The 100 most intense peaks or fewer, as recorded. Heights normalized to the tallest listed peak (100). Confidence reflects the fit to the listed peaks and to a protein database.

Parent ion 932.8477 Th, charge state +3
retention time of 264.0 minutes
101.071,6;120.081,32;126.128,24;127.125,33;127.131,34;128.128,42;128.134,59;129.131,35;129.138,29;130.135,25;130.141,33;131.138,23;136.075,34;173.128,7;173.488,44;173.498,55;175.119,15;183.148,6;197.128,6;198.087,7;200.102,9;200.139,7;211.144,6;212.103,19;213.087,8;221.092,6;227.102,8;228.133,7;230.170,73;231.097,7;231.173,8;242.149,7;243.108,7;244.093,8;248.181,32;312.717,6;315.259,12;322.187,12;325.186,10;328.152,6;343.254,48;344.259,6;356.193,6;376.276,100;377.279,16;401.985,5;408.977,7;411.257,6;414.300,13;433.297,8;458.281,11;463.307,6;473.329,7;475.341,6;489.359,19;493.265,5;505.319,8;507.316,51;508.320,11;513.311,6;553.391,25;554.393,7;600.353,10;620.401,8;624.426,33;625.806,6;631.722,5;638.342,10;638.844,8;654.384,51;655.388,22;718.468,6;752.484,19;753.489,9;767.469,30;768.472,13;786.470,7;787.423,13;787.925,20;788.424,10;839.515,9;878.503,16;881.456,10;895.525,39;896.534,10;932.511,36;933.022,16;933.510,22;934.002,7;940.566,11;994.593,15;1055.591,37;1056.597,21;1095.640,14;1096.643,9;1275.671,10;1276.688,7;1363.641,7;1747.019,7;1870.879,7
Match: [TMT6plex]-LPLAQSTDYGANLQTVQLFMK[TMT6plex] (prob. 99%)
Modified residues: a TMT 6/10/11-plex tag on the N-terminus and a TMT 6/10/11-plex tag on K21 | Calculated mass: 2795.5297 Da | Error: -3.0 ppm | Explained intensity: 68% | Bond coverage: 15 of 20 | Stretches of unproven order: P2-L3, Y9-G10, A11-Q14
Ion assignments: 101.071: imm Q | 120.081: imm F | 126.128: reporter | 127.125: reporter | 127.131: reporter | 128.128: reporter | 128.134: reporter | 129.131: reporter | 129.138: reporter | 130.135: reporter | 130.141: reporter | 131.138: reporter | 136.075: imm Y | 183.148: internal-PL-CO | 200.102: internal-AQ | 200.139: internal-NL-CO | 211.144: internal-PL | 221.092: internal-YG | 228.133: internal-NL | 230.170: intact tag | 231.173: intact tag iso1 | 242.149: internal-LQ | 243.108: internal-GAN | 315.259: a(1) | 343.254: b(1) | 344.259: b(1) iso1 | 356.193: internal-NLQ | 376.276: y(1) | 377.279: y(1) iso1 | 507.316: y(2) | 508.320: y(2) iso1 | 553.391: b(3) | 554.393: b(3) iso1 | 624.426: b(4) | 654.384: y(3) | 655.388: y(3) iso1 | 752.484: b(5) | 753.489: b(5) iso1 | 767.469: y(4) | 768.472: y(4) iso1 | 839.515: b(6) | 878.503: y(5)-NH3 | 895.525: y(5) | 896.534: y(5) iso1 | 940.566: b(7) | 994.593: y(6) | 1055.591: b(8) | 1056.597: b(8) iso1 | 1095.640: y(7) | 1096.643: y(7) iso1 | 1275.671: b(10)

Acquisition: The biological material was derived from Sus scrofa domesticus. Recorded for this sample: strain: Large White; material: myocardial tissue. Protease for the digest: trypsin. Note that the data were acquired on Orbitrap Fusion with HCD fragmentation.